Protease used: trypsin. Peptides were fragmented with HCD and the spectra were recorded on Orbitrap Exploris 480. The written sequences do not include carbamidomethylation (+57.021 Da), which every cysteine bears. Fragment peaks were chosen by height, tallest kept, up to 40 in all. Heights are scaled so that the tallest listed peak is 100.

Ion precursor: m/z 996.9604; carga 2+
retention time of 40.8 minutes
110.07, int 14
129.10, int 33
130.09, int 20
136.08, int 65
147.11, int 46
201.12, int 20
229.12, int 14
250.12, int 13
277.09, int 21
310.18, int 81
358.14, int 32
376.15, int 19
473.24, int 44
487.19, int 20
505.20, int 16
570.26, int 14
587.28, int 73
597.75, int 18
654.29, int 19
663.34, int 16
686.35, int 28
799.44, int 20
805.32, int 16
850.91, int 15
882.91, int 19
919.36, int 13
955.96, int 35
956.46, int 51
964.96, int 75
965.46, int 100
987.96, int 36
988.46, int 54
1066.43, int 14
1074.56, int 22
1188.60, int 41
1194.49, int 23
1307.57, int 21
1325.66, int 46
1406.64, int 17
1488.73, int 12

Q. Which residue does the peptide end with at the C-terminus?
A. K (lysine).

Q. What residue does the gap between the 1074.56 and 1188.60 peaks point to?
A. For a gap of 114.04, the match is asparagine (N), with residue mass 114.04.

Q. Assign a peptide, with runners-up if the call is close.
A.
1. EVM[+15.9949]EYHNFQLVNYYK [99%]

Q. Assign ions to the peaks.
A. 110.07 (Imm-H), 129.10 (y1-18), 130.09 (y1-17), 136.08 (Imm-Y), 147.11 (y1), 201.12 (a2), 229.12 (b2), 277.09 (internal-M[+15.9949]E), 310.18 (y2), 358.14 (b3-18), 376.15 (b3), 473.24 (y3), 487.19 (b4-18), 505.20 (b4), 570.26 (y4-17), 587.28 (y4), 597.75 (b9(2+)), 654.29 (b10(2+)), 663.34 (y10(2+)), 686.35 (y5), 799.44 (y6), 805.32 (b6), 850.91 (y13-64(2+)), 882.91 (y13(2+)), 919.36 (b7), 964.96 (p-64(2+)), 965.46 (p-64(2+) M+1), 987.96 (p-18(2+)), 988.46 (p-17(2+)), 1066.43 (b8), 1074.56 (y8), 1188.60 (y9), 1194.49 (b9), 1307.57 (b10), 1325.66 (y10), 1406.64 (b11), 1488.73 (y11)

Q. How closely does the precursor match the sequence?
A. We calculate m/z 996.9617, so the error is -1.3 ppm.

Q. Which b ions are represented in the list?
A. b2, b3, b4, b6, b7, b8, b9, b10 and b11.

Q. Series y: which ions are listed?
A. y1, y2, y3, y4, y5, y6, y8, y9, y10, y11 and y13.